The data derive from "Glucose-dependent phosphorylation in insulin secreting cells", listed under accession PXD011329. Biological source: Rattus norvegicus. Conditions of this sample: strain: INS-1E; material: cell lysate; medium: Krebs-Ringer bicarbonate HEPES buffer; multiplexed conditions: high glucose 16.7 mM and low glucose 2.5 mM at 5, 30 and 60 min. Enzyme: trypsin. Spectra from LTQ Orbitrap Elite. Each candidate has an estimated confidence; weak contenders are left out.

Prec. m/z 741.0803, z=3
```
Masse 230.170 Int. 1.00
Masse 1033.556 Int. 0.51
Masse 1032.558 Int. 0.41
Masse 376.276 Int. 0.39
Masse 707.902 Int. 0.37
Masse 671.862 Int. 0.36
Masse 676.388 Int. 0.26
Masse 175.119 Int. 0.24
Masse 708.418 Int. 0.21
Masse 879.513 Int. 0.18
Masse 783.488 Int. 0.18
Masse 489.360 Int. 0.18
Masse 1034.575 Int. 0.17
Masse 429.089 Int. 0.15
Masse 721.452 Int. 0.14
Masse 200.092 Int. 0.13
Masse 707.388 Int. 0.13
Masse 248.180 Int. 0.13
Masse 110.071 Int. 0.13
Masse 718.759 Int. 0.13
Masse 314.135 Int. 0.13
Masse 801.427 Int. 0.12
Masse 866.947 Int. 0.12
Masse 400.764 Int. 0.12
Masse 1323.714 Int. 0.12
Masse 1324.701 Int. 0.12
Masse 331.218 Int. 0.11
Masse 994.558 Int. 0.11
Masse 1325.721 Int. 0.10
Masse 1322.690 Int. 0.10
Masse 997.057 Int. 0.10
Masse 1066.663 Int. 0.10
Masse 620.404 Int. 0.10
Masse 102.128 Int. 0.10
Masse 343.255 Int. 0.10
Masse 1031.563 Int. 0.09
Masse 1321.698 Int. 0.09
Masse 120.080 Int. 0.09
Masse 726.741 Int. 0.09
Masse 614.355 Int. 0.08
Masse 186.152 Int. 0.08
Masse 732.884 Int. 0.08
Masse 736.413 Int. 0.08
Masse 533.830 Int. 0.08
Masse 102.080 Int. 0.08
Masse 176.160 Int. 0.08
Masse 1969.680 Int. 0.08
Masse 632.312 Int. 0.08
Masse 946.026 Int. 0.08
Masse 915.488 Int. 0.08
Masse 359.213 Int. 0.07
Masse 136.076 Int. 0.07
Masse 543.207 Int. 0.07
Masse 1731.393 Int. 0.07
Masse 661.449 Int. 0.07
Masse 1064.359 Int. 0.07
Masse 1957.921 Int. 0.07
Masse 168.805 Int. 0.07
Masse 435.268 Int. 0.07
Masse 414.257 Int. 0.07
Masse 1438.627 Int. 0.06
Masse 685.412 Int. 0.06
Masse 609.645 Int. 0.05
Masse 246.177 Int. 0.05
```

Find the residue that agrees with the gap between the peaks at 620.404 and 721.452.
The gap is 101.048, which matches threonine (T), residue mass 101.048.

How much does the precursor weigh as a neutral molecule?
From (m/z − 1.00728) × 3 we get 2220.219 Da.

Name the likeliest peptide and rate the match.
[TMT6plex]-TSILRPGGSEDASTMLK[TMT6plex] (confidence 99%)

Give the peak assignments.
* 376.276 = y1
* 489.360 = y2
* 620.404 = y3
* 721.452 = y4
* 879.513 = y6
* 994.558 = y7
* 946.026 = y16²⁺
* 331.218 = b1
* 400.764 = b5²⁺
* 614.355 = b10²⁺
* 671.862 = b11²⁺
* 707.388 = b12²⁺
* 801.427 = b14²⁺
* 866.947 = b15²⁺
* 783.488 = b5-NH3
* 1324.701 = b11-H2O
* 1325.721 = b11-NH3
* 543.207 = int. PGGSED
* 230.170 = whole tag

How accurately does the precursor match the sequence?
Theoretical m/z = 741.0803, thus error = 0.0 ppm.

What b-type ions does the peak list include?
b1, b5, b10, b11, b12, b14 and b15.

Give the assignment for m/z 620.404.
Peak at m/z 620.404, assigned y3: the last 3 residues (MLK), charge 1+.